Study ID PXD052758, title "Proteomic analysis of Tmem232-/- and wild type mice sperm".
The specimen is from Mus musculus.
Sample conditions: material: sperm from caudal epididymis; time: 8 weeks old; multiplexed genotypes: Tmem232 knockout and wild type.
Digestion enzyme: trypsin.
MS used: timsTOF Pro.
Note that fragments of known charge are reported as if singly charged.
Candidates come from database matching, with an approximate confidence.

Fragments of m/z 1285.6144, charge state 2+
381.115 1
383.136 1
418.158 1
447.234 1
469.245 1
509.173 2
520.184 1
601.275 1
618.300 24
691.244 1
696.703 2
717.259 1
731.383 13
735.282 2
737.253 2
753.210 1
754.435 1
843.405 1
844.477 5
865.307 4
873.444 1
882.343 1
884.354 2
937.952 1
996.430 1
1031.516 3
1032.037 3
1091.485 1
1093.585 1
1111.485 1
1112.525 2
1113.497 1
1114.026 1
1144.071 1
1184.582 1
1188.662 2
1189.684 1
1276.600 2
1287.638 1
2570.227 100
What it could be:
1) QGYC(+57.02)PEFLLDC(+57.02)PFVLLPVC(+57.02)SR (confidence 90%)
PTMs: carbamidomethylation on C4, carbamidomethylation on C11 and carbamidomethylation on C19 | Molecular formula: C116H176N28O32S3 | Mass error: -1.0 ppm | Matched intensity: 82% | Bonds covered: 6 of 20 | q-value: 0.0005 | Protein's organism: Mus musculus | Neutral mass: 2569.214 Da | Order taken from the database: Q1-C4, P5-E6, L8-V14, P17-R21
Fragment matches: 618.30 y5+, 731.38 y6+ +L, 844.48 y7+ +L, 1031.52 y17++, 509.17 b4+, 735.28 b6+ +PE, 882.34 b7+ +F, 601.28 y5-NH3+, 1184.58 y19-NH3++, 717.26 b6-H2O+, 865.31 b7-NH3+, 1091.49 b9-NH3+, 1276.60 precursor-H2O++, 2570.23 precursor+, 520.18 int(DC(+57.02)PF)